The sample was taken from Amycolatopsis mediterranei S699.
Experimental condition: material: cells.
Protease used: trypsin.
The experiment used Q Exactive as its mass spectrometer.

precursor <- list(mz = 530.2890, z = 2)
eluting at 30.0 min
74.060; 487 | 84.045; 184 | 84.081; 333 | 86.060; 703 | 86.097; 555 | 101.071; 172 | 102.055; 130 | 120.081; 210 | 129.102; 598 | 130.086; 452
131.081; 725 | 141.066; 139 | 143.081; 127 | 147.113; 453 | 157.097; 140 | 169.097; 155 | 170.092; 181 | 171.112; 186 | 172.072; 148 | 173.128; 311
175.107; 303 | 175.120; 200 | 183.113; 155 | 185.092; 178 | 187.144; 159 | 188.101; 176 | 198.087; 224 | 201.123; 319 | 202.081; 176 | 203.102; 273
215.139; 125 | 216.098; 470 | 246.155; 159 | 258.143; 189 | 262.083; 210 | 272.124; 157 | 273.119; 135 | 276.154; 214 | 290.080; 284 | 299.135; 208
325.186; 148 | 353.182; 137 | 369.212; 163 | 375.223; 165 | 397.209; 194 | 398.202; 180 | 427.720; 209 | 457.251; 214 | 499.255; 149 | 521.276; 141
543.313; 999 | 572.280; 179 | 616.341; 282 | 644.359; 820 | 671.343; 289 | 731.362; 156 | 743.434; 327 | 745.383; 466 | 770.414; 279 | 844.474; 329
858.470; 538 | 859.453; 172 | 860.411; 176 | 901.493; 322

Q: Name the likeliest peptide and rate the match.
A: [+57.0215]-TGTVTPAVEK (prob. 0.85)

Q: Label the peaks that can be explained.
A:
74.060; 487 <imm T> | 84.045; 184 <imm E-H2O> | 84.081; 333 <imm K-NH3> | 86.060; 703 <none> | 86.097; 555 <none> | 101.071; 172 <none> | 102.055; 130 <imm E> | 120.081; 210 <none> | 129.102; 598 <y1-H2O> | 130.086; 452 <y1-NH3>
131.081; 725 <a1> | 141.066; 139 <none> | 143.081; 127 <none> | 147.113; 453 <y1> | 157.097; 140 <none> | 169.097; 155 <none> | 170.092; 181 <none> | 171.112; 186 <none> | 172.072; 148 <none> | 173.128; 311 <none>
175.107; 303 <none> | 175.120; 200 <none> | 183.113; 155 <none> | 185.092; 178 <none> | 187.144; 159 <none> | 188.101; 176 <a2> | 198.087; 224 <b2-H2O> | 201.123; 319 <none> | 202.081; 176 <none> | 203.102; 273 <none>
215.139; 125 <none> | 216.098; 470 <b2> | 246.155; 159 <none> | 258.143; 189 <y2-H2O> | 262.083; 210 <none> | 272.124; 157 <none> | 273.119; 135 <none> | 276.154; 214 <y2> | 290.080; 284 <none> | 299.135; 208 <b3-H2O>
325.186; 148 <none> | 353.182; 137 <none> | 369.212; 163 <int VTPA> | 375.223; 165 <y3> | 397.209; 194 <int PAVE> | 398.202; 180 <b4-H2O> | 427.720; 209 <none> | 457.251; 214 <none> | 499.255; 149 <b5-H2O> | 521.276; 141 <precursor-H2O 2+>
543.313; 999 <y5> | 572.280; 179 <none> | 616.341; 282 <none> | 644.359; 820 <y6> | 671.343; 289 <none> | 731.362; 156 <none> | 743.434; 327 <y7> | 745.383; 466 <none> | 770.414; 279 <none> | 844.474; 329 <y8>
858.470; 538 <none> | 859.453; 172 <none> | 860.411; 176 <none> | 901.493; 322 <y9>